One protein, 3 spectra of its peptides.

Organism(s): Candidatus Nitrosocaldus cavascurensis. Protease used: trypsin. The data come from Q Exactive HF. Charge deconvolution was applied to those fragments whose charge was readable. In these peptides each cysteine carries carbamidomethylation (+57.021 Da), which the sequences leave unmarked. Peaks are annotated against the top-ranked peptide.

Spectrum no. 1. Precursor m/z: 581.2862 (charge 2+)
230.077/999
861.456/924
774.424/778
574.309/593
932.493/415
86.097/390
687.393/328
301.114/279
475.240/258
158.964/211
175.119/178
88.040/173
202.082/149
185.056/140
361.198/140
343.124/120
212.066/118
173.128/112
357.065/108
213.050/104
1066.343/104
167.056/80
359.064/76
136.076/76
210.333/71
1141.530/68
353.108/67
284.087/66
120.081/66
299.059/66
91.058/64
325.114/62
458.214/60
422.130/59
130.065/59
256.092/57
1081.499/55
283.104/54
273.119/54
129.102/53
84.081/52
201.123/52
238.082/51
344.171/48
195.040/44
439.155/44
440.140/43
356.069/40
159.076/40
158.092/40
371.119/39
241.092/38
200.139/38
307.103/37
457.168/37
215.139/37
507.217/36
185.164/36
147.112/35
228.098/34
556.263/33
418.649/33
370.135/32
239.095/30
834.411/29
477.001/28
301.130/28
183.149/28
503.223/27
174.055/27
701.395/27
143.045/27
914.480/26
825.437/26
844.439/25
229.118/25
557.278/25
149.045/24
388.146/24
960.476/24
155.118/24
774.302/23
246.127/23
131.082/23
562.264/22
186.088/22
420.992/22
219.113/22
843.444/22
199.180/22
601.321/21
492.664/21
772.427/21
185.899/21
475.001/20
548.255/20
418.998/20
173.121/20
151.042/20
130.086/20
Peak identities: 86.097 imm L/I | 88.040 a1 | 131.082 internal AS-28 | 158.092 y1-17 | 159.076 internal AS | 173.128 internal SI-28 | 175.119 y1 | 186.088 internal NA | 201.123 internal SI | 202.082 a2 | 212.066 b2-18 | 213.050 b2-17 | 230.077 b2 | 273.119 a3 | 283.104 b3-18 | 284.087 b3-17 | 301.114 b3 | 301.130 internal NW | 344.171 y2-17 | 361.198 y2 | 370.135 b4-18 | 371.119 b4-17 | 388.146 b4 | 457.168 b5-18 | 458.214 y3-17 | 475.240 y3 | 557.278 y4-17 | 574.309 y4 | 687.393 y5 | 774.424 y6 | 843.444 y7-18 | 861.456 y7 | 914.480 y8-18 | 932.493 y8
Proposed sequence: DNASSIVNWR (99%)

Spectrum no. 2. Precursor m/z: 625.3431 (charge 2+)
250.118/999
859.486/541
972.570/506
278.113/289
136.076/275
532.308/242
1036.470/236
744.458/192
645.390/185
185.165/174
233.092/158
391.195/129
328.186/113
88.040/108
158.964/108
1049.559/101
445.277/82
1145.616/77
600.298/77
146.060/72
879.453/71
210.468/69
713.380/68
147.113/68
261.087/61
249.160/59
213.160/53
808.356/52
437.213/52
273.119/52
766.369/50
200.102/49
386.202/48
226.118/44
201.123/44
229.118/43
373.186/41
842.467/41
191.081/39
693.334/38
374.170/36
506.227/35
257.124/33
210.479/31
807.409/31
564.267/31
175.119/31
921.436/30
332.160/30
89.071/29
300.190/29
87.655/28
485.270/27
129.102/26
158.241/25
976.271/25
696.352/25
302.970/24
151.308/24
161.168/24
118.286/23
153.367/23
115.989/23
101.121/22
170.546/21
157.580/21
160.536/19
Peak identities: 88.040 imm D | 129.102 y1-18 | 136.076 imm Y | 147.113 y1 | 185.165 internal VL-28 | 201.123 internal LS | 213.160 internal VL | 229.118 internal LD | 250.118 a2 | 261.087 b2-17 | 273.119 internal SNA | 278.113 b2 | 300.190 internal VLS | 328.186 internal LDV | 373.186 b3-18 | 374.170 b3-17 | 386.202 internal LSNA | 391.195 b3 | 445.277 y4 | 506.227 b4 | 532.308 y5 | 645.390 y6 | 744.458 y7 | 842.467 y8-17 | 859.486 y8 | 972.570 y9
Proposed sequence: NYLDVLSNAIK (99%)

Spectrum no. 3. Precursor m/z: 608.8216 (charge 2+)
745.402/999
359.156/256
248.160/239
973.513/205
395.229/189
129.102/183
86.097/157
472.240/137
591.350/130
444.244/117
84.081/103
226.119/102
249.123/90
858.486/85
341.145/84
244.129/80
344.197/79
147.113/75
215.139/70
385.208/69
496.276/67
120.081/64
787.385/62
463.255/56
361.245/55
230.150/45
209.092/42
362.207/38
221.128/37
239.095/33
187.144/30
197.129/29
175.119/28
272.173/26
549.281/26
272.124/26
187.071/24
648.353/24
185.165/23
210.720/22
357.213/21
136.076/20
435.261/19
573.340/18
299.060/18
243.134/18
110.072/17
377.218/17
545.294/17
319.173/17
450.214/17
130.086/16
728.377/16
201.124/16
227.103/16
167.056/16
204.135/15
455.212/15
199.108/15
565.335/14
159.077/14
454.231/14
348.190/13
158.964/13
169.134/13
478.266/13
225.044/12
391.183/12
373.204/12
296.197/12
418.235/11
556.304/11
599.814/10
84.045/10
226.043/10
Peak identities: 84.081 imm K-17 | 86.097 imm L/I | 169.134 internal PV-28 | 175.119 y1 | 197.129 internal PV | 226.119 b2-18 | 227.103 b2-17 | 244.129 b2 | 296.197 internal PVV | 319.173 y3 | 341.145 b3-18 | 357.213 internal KDI | 359.156 b3 | 373.204 y7(2+) | 444.244 a4 | 450.214 y4 | 454.231 b4-18 | 455.212 b4-17 | 472.240 b4 | 549.281 y5 | 599.814 precursor-18(2+) | 648.353 y6 | 728.377 y7-17 | 745.402 y7 | 858.486 y8 | 973.513 y9
Proposed sequence: DKDIPVVMGSR (99%)

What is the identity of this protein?
Putative subtilase family protein (NCAV_0189, A0A2K5AP55).